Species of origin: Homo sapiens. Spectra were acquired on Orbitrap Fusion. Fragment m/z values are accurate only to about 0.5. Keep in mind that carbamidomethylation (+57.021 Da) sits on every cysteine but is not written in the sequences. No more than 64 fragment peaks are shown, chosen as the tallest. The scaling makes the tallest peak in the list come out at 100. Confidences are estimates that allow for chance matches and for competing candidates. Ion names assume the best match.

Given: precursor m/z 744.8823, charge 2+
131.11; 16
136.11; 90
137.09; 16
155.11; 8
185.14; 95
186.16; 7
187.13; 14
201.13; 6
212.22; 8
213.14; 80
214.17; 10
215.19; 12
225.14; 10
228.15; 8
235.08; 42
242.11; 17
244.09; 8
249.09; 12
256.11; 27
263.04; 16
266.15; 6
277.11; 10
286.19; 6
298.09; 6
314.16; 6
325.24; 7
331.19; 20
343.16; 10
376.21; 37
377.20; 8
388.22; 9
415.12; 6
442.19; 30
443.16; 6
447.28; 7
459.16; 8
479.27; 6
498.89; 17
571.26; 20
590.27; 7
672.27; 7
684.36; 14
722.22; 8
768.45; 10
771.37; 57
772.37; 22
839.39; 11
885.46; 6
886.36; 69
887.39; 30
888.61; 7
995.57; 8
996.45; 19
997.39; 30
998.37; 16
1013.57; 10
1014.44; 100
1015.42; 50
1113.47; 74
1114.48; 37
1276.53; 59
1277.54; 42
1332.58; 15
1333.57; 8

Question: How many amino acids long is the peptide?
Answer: Residues: 13.

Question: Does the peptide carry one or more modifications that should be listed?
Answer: Yes, namely a heavy SILAC label on R13.

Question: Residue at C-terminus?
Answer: Arginine, written R.

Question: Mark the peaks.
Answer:
ion	m/z
y2	256.11
y4	442.19
y5	571.26
y6	684.36
y6(2+)	343.16
y7	771.37
y8	886.36
y9	1014.44
y10	1113.47
y11	1276.53
b2	213.14
b3	376.21
y9-H2O	996.45
y9-NH3	997.39
y9-H2O(2+)	498.89
a4	447.28
y1 or a2	185.14
Imm-Y	136.11
y4 isotope	443.16
y7 isotope	772.37
y8 isotope	887.39
y9-NH3 isotope	998.37
y9 isotope	1015.42
y10 isotope	1114.48
y11 isotope	1277.54

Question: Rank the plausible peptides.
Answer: VLYVQDSLEGEAR[Label:13C(6)15N(4)]
Confidence: 99%

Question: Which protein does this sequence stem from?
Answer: Prolyl endopeptidase (PREP, P48147), residues 99 to 111.

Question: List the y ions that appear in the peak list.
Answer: y2, y4, y5, y6, y7, y8, y9, y10 and y11.